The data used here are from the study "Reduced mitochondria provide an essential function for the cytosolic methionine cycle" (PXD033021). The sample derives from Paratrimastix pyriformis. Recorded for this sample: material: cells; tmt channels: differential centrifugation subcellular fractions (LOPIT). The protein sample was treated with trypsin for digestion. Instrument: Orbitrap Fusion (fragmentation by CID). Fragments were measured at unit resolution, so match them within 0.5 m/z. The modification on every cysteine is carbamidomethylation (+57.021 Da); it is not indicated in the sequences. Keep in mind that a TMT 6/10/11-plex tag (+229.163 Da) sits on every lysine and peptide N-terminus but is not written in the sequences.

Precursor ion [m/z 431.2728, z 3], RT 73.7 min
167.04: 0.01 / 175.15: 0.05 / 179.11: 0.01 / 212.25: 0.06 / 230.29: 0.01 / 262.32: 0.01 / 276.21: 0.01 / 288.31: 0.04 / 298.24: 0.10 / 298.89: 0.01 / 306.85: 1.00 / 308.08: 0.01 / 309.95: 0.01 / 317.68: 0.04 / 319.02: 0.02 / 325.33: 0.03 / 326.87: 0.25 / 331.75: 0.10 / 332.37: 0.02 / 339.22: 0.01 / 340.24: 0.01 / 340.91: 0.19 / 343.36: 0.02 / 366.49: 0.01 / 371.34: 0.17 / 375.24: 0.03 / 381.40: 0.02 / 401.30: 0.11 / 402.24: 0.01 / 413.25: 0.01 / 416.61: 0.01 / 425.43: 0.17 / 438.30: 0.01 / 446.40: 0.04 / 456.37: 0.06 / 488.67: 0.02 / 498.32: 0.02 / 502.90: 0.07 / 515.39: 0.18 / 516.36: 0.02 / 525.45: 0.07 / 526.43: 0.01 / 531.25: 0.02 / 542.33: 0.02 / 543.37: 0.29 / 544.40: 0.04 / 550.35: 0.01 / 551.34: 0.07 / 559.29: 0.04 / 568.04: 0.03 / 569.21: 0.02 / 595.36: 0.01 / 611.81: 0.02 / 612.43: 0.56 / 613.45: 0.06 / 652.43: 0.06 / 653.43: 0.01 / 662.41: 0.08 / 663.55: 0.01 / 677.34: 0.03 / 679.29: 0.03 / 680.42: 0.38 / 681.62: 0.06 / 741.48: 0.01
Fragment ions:
  175.15 y1 +R
  288.31 y2 +I
  401.30 y3 +I
  612.43 y5 +PN
  306.85 y5^2
  375.24 y6^2 +H
  343.36 b1 +L
  456.37 b2 +L
  543.37 b3 +S
  680.42 b4 +H
  340.91 b4^2
  446.40 b6^2 +PN
  502.90 b7^2 +I
  559.29 b8^2 +I
  498.32 y4-NH3
  525.45 b3-H2O
  662.41 b4-H2O
  331.75 b4-H2O^2
  515.39 y4 or a3
  425.43 precursor-H2O^3
  402.24 y3 13C
  526.43 b3-H2O 13C
  544.40 b3 13C
  613.45 y5 13C
  663.55 b4-H2O 13C
  681.62 b4 13C
Peptide candidates:
1) LLSHPNIIR: 99%
PTMs: only the fixed ones
Chemical formula: C56[13C]4H103N16[15N]O14
Mass error: -0.7 ppm
Explained intensity: 74%
Backbone bonds with an ion: 7 of 8
Protein match: non-specific serine/threonine protein kinase (PAPYR_10385, A0ABQ8UBR8)
Location: 92-100